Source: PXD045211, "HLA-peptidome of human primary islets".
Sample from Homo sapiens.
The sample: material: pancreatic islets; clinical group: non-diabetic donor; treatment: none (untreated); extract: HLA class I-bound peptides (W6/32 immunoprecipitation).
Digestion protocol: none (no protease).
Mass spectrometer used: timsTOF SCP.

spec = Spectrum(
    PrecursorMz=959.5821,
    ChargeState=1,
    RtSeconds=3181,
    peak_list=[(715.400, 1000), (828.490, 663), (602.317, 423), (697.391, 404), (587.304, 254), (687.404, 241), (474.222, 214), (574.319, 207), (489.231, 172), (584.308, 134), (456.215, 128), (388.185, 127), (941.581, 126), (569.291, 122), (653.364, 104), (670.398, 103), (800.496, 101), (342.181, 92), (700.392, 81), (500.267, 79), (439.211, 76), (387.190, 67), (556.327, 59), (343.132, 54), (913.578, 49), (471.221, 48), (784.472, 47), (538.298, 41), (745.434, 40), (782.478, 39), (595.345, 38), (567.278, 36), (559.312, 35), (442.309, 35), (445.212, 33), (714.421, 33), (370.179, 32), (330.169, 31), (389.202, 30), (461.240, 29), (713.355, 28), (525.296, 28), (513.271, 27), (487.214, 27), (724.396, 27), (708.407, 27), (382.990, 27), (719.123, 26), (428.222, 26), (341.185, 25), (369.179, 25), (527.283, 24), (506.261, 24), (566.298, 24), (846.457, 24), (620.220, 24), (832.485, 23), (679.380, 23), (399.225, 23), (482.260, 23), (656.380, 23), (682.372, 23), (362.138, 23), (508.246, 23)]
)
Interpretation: KSGDTLLLL
Chance of being right: 99%
Not ruled out: none
Elemental formula: C43H78N10O14
Theoretical neutral mass: 958.5699 Da
Bond coverage: 5 of 8
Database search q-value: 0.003
Protein match: Transmembrane protein 43 (TMEM43, Q9BTV4)
Location: 278-286
Species: Homo sapiens
Precursor neutral mass: 958.575 Da
Residues the ladder does not order: K1-D4
Annotated peaks: 715.40 = b7; 828.49 = b8; 602.32 = b6; 697.39 = b7-H2O; 687.40 = a7; 574.32 = a6; 489.23 = b5; 584.31 = b6-H2O; 388.19 = b4; 941.58 = prec-H2O; 800.50 = a8; 387.19 = int. GDTL; 471.22 = b5-H2O; 370.18 = b4-H2O; 330.17 = int. DTL; 461.24 = a5